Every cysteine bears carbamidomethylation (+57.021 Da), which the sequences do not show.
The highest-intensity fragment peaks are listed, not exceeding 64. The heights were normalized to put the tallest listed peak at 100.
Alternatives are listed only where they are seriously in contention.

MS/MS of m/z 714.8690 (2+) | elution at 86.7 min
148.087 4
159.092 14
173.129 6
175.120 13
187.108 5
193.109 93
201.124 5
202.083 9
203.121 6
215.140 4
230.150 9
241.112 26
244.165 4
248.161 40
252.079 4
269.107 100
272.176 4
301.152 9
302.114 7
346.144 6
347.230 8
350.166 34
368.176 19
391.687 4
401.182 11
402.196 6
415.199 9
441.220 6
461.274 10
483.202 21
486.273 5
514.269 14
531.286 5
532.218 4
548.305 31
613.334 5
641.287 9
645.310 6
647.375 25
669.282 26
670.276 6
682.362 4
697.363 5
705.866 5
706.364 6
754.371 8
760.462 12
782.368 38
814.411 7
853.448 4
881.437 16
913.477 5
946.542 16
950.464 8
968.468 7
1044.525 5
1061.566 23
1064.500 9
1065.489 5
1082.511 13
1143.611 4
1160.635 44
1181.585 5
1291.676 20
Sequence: HMVDWIVSNVTK
ID confidence: 0.99
Other candidates: none
Molecular formula: C64H101N17O18S; Monoisotopic mass: 1427.7231 Da; Precursor error: +0.2 ppm; Cleavages seen: 10 of 11; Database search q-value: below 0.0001; Protein's organism: Bombyx mori; Measured neutral mass: 1427.723 Da; Residues the ladder does not order: T11-K12
Peak annotations: 159.09: imm W | 173.13: internal VT-CO | 187.11: internal VS | 201.12: internal VT | 202.08: internal SN | 230.15: y2-H2O | 241.11: a2 | 248.16: y2 | 269.11: b2 | 301.15: internal VSN | 302.11: internal DW | 346.14: internal MVD | 347.23: y3 | 350.17: b3-H2O | 368.18: b3 | 391.69: b6^2+ | 401.18: internal VDW | 415.20: internal DWI | 441.22: b7^2+ | 461.27: y4 | 483.20: b4 | 486.27: internal WIVS | 514.27: internal VDWI | 531.29: y9^2+ | 548.31: y5 | 641.29: a5 | 647.38: y6 | 669.28: b5 | 705.87: prec-H2O^2+ | 706.36: prec-NH3^2+ | 754.37: a6 | 760.46: y7 | 782.37: b6 | 881.44: b7 | 946.54: y8 | 950.46: b8-H2O | 968.47: b8 | 1061.57: y9 | 1064.50: b9-H2O | 1065.49: b9-NH3 | 1082.51: b9 | 1143.61: y10-NH3 | 1160.64: y10 | 1181.59: b10 | 1291.68: y11

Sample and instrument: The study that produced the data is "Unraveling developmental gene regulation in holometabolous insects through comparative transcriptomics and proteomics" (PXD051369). Taxonomy: Bombyx mori. Recorded for this sample: material: whole animal; time: pupa, day 3 post-pupation; stage: pupa. Digest: trypsin. The instrument in this experiment was Orbitrap Exploris 480; ions were fragmented by HCD.